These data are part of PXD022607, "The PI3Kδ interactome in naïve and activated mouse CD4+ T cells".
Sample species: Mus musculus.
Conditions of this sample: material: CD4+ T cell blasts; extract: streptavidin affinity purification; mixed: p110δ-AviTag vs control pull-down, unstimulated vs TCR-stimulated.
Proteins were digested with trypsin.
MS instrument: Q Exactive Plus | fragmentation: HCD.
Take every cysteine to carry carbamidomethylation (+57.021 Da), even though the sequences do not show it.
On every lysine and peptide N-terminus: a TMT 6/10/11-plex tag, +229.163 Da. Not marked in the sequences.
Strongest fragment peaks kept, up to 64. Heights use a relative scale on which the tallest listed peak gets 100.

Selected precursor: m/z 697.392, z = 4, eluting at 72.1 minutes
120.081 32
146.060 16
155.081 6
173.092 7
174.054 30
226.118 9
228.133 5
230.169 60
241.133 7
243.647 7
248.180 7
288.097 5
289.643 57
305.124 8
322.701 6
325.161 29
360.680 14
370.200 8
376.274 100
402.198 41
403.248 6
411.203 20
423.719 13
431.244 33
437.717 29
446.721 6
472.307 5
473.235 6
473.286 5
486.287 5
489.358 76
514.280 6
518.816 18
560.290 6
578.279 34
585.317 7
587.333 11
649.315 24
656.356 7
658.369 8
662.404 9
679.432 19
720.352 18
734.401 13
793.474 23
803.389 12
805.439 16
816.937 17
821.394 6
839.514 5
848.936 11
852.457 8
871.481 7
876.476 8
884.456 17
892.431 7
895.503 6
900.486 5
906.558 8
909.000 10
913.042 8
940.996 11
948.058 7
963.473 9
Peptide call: SNM[Oxidation]AATAAFNKDALLNW[Trp->Kynurenin]LK
Conf.: good, 90%
Alternatives: none
Modifications: oxidation on M3 and oxidation to kynurenine on W17 | Theoretical neutral mass: 2785.5405 Da | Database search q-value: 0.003
Annotated peaks: 376.274 -> y1, 489.358 -> y2, 230.169 -> intact tag, 578.279 -> b3, 431.244 -> b2, 120.081 -> immonium F, 649.315 -> b4, 793.474 -> y4, 679.432 -> y3, 720.352 -> b5, 884.456 -> b13²⁺, 734.401 -> FNKD internal, 803.389 -> b6-H2O, 848.936 -> b12²⁺, 587.333 -> NKD internal, 940.996 -> b14²⁺, 662.404 -> y3-NH3, 963.473 -> b8, 305.124 -> NW[Trp->Kynurenin] internal, 906.558 -> y5, 658.369 -> NKDA internal, 656.356 -> b5-CH4SO, 892.431 -> b7, 585.317 -> b4-CH4SO, 173.092 -> AT internal, 948.058 -> y12²⁺, 821.394 -> b6, 155.081 -> AT-H2O internal, 514.280 -> b3-CH4SO, 403.248 -> a2, 228.133 -> LN internal, 472.307 -> NK internal